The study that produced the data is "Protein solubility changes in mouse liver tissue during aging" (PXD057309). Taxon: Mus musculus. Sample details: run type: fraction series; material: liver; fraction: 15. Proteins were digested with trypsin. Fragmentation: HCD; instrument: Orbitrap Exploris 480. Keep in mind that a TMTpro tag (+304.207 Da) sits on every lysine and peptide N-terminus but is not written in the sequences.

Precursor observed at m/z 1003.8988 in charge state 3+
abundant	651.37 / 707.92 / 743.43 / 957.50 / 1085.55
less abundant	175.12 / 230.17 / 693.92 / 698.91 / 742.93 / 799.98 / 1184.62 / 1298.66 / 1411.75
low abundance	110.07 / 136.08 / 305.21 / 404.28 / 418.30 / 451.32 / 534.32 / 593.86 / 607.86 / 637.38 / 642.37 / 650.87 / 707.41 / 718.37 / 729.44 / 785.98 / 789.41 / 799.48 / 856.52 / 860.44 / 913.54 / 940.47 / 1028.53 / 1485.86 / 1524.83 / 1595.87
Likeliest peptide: EKSNFSLAILNVGAPAAGMNAAVR
Estimated probability: 99%
PTMs: only the fixed ones
Elemental formula: C120[13C]14H223N33[15N]4O38S
Theoretical neutral mass: 3008.6727 Da
Intensity explained: 82%
Bond coverage: 15 of 23
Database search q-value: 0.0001
Protein: ATP-dependent 6-phosphofructokinase, liver type (Pfkl, P12382)
Organism: Mus musculus
Precursor neutral mass: 3008.675 Da
Residues the ladder does not order: E1-N4, G18-V23
Peak labels: [(175.12, "y1"), (305.21, "intact tag"), (534.32, "b4²⁺"), (607.86, "b5²⁺"), (642.37, "b6-H2O²⁺"), (651.37, "b6²⁺"), (698.91, "b7-H2O²⁺"), (707.92, "b7²⁺"), (718.37, "y7"), (743.43, "b8²⁺"), (789.41, "y8"), (799.98, "b9²⁺"), (856.52, "b10²⁺"), (860.44, "y9"), (913.54, "b11²⁺"), (940.47, "y10-NH3"), (957.50, "y10"), (1028.53, "y11"), (1085.55, "y12"), (1184.62, "y13"), (1298.66, "y14"), (1411.75, "y15"), (1485.86, "b8"), (1524.83, "y16"), (1595.87, "y17")]